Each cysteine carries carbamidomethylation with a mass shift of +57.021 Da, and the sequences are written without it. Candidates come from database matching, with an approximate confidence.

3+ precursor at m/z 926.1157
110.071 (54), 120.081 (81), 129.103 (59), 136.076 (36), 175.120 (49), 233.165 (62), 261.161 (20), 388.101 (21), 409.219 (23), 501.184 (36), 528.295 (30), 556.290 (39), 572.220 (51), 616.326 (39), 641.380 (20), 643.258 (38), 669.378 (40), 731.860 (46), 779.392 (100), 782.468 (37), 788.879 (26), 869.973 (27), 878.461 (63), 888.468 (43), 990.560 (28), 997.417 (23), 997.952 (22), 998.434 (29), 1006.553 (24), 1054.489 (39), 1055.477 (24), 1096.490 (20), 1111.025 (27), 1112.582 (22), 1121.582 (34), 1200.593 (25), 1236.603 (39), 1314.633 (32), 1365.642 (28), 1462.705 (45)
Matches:
#1 FISAHLISESDNPEDDKVYFFFR (99%)
Modified residues: none | Matched intensity: 72% | Bond coverage: 14 of 22 | Taxon: Homo sapiens | Observed mass: 2775.325 Da | Residues the ladder does not order: F1-I2, S3-H5, S8-D11
Peak annotations: [(110.071, "imm H"), (120.081, "imm F"), (136.076, "imm Y"), (175.120, "y1"), (233.165, "a2"), (261.161, "b2"), (409.219, "int(ISAH)"), (528.295, "a5"), (556.290, "b5"), (616.326, "y4"), (641.380, "a6"), (669.378, "b6"), (731.860, "y11^2+"), (779.392, "y5"), (782.468, "b7"), (788.879, "y12^2+"), (878.461, "y6"), (997.952, "y16^2+"), (1006.553, "y7"), (1054.489, "y17^2+"), (1111.025, "y18^2+"), (1121.582, "y8"), (1200.593, "b11"), (1236.603, "y9"), (1314.633, "b12"), (1365.642, "y10"), (1462.705, "y11")]

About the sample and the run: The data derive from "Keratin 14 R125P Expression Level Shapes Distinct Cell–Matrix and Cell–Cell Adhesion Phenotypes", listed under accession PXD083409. Origin (species): Homo sapiens. Conditions of this sample: material: integrin adhesion complexes from keratinocytes; time: 72 h culture; extract: DTBP-crosslinked integrin adhesion complex isolation, in-gel trypsin digestion. Peptides were produced with trypsin as the protease. The data come from Q Exactive HF.